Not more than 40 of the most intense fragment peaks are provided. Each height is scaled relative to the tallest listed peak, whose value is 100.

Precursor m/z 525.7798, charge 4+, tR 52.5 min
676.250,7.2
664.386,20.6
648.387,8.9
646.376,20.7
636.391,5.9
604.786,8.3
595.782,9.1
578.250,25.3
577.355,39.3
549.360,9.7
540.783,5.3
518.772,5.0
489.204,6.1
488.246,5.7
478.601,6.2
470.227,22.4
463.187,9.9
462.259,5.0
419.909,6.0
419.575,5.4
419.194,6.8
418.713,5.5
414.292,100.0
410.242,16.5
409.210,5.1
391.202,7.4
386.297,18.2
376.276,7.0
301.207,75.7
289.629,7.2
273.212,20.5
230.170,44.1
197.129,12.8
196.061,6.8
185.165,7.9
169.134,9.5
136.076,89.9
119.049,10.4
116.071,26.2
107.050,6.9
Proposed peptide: (tmt)-ALYSLGSK(tmt)EDPVLDP, carrying a calcium ion in place of two protons (+37.947 Da) at an undetermined site
Match confidence: 40%
Competing matches: none close
Fragment assignments:
y1: 116.07
immonium Y: 136.08
internal PV-CO: 169.13
internal PV: 197.13
cleaved tag: 230.17
a1: 273.21
b1: 301.21
a2: 386.30
b2: 414.29
y4-H2O: 463.19
a3: 549.36
b3: 577.36
y5: 578.25
a4: 636.39
b4-H2O: 646.38
b4: 664.39

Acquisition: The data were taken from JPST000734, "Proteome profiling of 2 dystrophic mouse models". The biological material was derived from Mus musculus. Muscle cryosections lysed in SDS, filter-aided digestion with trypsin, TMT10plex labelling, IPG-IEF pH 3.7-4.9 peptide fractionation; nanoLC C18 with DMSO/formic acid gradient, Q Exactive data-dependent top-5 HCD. Recorded for this sample: strain: C57BL/6 background; material: tibialis anterior muscle; health: mixed: healthy and Duchenne muscular dystrophy models; time: 80 weeks of age; multiplexed genotypes: wild type, mdx, mdx52 (3 mice each); fraction: IEF fraction 24. Digestion: trypsin. Spectra were recorded on Q Exactive using HCD fragmentation.